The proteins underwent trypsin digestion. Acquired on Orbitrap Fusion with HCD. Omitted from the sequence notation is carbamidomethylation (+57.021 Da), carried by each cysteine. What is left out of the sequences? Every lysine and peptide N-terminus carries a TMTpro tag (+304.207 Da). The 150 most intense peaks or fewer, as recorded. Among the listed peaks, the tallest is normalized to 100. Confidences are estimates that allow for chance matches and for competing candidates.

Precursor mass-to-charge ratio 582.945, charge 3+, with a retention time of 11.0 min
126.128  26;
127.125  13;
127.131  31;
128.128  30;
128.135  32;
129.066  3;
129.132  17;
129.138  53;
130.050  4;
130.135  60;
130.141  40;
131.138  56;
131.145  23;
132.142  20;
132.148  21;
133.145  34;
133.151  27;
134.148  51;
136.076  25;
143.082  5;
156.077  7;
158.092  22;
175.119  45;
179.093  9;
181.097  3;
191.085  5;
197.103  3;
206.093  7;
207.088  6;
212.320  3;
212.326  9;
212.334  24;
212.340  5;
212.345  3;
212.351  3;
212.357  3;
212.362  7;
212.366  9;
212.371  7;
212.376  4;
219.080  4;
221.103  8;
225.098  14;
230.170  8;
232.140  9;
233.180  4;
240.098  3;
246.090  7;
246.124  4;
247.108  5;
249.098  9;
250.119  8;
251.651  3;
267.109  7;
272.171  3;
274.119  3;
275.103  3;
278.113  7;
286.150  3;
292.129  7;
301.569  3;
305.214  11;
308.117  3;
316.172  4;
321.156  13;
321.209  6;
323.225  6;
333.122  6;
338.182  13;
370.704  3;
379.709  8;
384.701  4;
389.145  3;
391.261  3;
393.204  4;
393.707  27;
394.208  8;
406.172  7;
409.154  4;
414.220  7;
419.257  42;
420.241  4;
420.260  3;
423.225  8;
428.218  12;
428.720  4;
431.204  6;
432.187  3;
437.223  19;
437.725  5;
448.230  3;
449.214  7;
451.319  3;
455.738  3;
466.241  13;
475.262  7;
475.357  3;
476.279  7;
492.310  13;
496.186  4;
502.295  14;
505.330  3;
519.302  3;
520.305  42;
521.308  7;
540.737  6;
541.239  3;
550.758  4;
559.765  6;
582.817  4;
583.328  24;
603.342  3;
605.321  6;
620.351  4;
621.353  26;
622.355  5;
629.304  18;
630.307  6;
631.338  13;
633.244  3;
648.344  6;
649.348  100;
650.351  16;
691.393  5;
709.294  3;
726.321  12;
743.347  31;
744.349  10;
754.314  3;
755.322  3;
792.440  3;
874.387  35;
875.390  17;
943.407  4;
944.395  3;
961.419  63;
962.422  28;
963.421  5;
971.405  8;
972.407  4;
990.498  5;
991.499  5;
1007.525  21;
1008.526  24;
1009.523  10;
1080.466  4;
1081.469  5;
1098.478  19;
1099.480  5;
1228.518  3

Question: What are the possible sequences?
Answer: NTEHSMNYQYR, 0.99

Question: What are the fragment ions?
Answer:
ion	m/z
reporter	126.128
reporter	127.125
reporter	127.131
reporter	128.128
reporter	128.135
reporter	129.132
reporter	129.138
reporter	130.135
reporter	130.141
reporter	131.138
reporter	131.145
reporter	132.142
reporter	132.148
reporter	133.145
reporter	133.151
reporter	134.148
Imm-Y	136.076
y1-NH3	158.092
y1	175.119
internal SM-CO	191.085
internal HS-CO	197.103
internal HS-H2O	207.088
internal SM	219.080
internal HS	225.098
internal MN	246.090
internal EH-H2O	249.098
internal NY-CO	250.119
internal EH	267.109
internal NY	278.113
internal YQ	292.129
intact tag	305.214
y2-NH3	321.156
internal SMN	333.122
y2	338.182
b4-H2O++	384.701
a1	391.261
b4++	393.707
b4++ iso1	394.208
internal NYQ	406.172
internal MNY	409.154
b1	419.257
b1 iso1	420.260
b5-H2O++	428.218
b5-H2O++ iso1	428.720
b5++	437.223
b5++ iso1	437.725
y3-H2O	448.230
y3-NH3	449.214
y3	466.241
a2	492.310
internal SMNY	496.186
b2-H2O	502.295
b2	520.305
b2 iso1	521.308
y8-H2O++	540.737
y8-H2O++ iso1	541.239
b7-H2O++	550.758
b7++	559.765
a3	621.353
a3 iso1	622.355
y4	629.304
y4 iso1	630.307
b3-H2O	631.338
b3	649.348
b3 iso1	650.351
y5-NH3	726.321
y5	743.347
y5 iso1	744.349
y6	874.387
y6 iso1	875.390
y7-H2O	943.407
y7-NH3	944.395
y7	961.419
y7 iso1	962.422
y7 iso2	963.421
y8-H2O	1080.466
y8-H2O iso1	1081.469
y8	1098.478
y8 iso1	1099.480

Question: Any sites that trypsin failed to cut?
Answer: No missed cleavages.

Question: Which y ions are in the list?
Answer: y1, y2, y3, y4, y5, y6, y7 and y8.